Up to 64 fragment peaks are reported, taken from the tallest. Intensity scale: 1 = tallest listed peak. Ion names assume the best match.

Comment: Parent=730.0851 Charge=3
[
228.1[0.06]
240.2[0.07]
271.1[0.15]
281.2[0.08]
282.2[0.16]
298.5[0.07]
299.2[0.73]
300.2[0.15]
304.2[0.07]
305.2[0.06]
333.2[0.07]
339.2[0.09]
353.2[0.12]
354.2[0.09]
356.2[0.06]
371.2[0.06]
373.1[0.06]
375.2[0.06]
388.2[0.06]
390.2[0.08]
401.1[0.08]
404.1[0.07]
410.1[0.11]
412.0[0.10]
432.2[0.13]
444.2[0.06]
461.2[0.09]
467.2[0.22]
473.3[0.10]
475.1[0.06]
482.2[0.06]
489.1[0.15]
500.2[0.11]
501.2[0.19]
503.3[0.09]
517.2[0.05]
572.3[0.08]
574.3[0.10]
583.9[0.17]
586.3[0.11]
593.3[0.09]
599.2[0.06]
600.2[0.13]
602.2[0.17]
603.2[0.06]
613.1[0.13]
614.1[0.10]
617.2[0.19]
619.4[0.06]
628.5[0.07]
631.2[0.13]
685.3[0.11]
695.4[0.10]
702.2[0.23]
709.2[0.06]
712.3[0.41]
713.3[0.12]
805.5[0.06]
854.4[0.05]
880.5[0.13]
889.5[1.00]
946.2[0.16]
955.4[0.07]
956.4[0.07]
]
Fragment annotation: 388.2 y3+, 503.3 y4+, 854.4 y7+, 955.4 y8+, 889.5 y16++, 593.3 y16+++, 299.2 b3+, 281.2 b3-H2O+, 282.2 b3-NH3+, 271.1 a3+
What it could be:
1) NALIPAIAENLLTHTLDQIK, 0.90
Modifications: none | Precursor mass error: +3.3 ppm | Explained intensity: 30% | Bonds covered: 6 of 19 | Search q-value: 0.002 | Source protein: Uncharacterized HTH-type transcriptional regulator YvdT (yvdT, O07001) | Taxon: Bacillus subtilis | Measured neutral mass: 2187.233 Da

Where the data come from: This sample is of Bacillus subtilis subsp. subtilis NCIB 3610 = ATCC 6051 = DSM 10 origin. The sample: strain: NCIB 3610; material: pellicle biofilm cells; time: 28 h. The sample was digested using trypsin. Precursor fragmentation: HCD. MS2 resolution: low (0.5 m/z tolerance).